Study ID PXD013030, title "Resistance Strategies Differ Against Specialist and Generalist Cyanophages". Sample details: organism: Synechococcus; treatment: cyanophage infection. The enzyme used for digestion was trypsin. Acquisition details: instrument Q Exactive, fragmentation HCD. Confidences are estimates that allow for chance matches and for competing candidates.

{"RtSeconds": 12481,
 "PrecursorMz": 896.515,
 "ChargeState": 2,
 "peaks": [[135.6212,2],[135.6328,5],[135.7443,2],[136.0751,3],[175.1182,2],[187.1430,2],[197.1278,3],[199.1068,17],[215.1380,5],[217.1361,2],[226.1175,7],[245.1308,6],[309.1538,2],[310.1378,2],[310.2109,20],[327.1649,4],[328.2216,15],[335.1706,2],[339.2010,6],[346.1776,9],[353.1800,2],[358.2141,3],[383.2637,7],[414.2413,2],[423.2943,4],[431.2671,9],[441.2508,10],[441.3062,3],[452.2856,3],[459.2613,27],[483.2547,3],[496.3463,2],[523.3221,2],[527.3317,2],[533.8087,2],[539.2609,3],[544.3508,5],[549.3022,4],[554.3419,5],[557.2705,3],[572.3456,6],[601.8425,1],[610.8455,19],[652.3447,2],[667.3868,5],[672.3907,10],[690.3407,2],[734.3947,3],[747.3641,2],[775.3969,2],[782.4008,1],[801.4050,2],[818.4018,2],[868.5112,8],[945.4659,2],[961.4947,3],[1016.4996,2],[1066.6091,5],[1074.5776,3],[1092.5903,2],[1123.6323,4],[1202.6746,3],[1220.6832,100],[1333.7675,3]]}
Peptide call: LTLMIPGPTPVPESVLK
Chance of being right: 0.99
Not ruled out: n/a
PTMs: none
Share of listed intensity explained: 75%
Bonds covered: 8 of 16
Observed mass: 1791.015 Da
Stretches of unproven order: L1-T2, P8-T9, P10-V11, P12-K17
Marked peaks: 1220.6832 y12+, 459.2613 b4+, 310.2109 b3-H2O+, 610.8455 y12++, 199.1068 internal PT, 328.2216 b3+, 672.3907 y6+, 441.2508 b4-H2O+, 346.1776 internal TLM, 431.2671 a4+, 868.5112 y8+, 245.1308 internal LM, 572.3456 b5+, 667.3868 y13++, 215.1380 b2+, 544.3508 a5+, 1066.6091 y10+, 1123.6323 y11+, 549.3022 internal PGPTPV, 1202.6746 y12-H2O+, 1333.7675 y13+, 358.2141 internal LMI, 197.1278 b2-H2O+, 217.1361 internal LM-CO, 533.8087 y10++, 353.1800 internal PGPT, 187.1430 a2+, 601.8425 y12-H2O++